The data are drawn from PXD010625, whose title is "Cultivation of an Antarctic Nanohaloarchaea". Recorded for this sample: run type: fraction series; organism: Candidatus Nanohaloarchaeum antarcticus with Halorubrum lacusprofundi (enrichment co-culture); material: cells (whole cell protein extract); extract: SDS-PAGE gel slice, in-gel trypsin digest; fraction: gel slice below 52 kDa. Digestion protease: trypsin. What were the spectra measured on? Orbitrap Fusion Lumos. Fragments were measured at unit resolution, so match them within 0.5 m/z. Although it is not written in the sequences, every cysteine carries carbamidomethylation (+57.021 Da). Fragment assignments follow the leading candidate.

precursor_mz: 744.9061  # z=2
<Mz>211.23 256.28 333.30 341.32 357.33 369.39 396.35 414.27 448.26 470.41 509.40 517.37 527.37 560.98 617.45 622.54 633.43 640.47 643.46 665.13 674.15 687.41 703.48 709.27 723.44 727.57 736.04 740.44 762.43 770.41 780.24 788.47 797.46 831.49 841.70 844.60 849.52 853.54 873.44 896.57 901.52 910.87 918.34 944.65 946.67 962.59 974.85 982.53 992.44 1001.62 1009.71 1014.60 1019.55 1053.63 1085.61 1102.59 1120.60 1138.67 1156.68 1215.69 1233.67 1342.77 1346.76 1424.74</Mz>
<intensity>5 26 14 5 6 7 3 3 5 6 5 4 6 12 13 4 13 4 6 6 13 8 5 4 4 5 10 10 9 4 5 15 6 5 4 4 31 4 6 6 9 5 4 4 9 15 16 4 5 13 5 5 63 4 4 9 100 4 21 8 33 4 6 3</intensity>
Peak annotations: 333.30 is y2, 448.26 is y3, 633.43 is y5, 762.43 is y6, 849.52 is y7, 962.59 is y8, 1019.55 is y9, 1120.60 is y10, 560.98 is y10^2, 1233.67 is y11, 617.45 is y11^2, 1346.76 is y12, 674.15 is y12^2, 256.28 is b3, 369.39 is b4, 470.41 is b5, 527.37 is b6, 640.47 is b7, 727.57 is b8, 1156.68 is b12, 1342.77 is b13, 831.49 is y7-H2O, 944.65 is y8-H2O, 1001.62 is y9-H2O, 1102.59 is y10-H2O, 1215.69 is y11-H2O, 509.40 is b6-H2O, 622.54 is b7-H2O, 896.57 is b10-NH3, 1138.67 is b12-H2O, 341.32 is a4, 736.04 is precursor-H2O^2
Sequences that fit:
#1 AALLTGLSEGKDWK (confident, 99%)
Elemental formula: C67H109N17O21
Bond coverage: 11 of 13
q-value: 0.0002
Residues the ladder does not order: G10-K11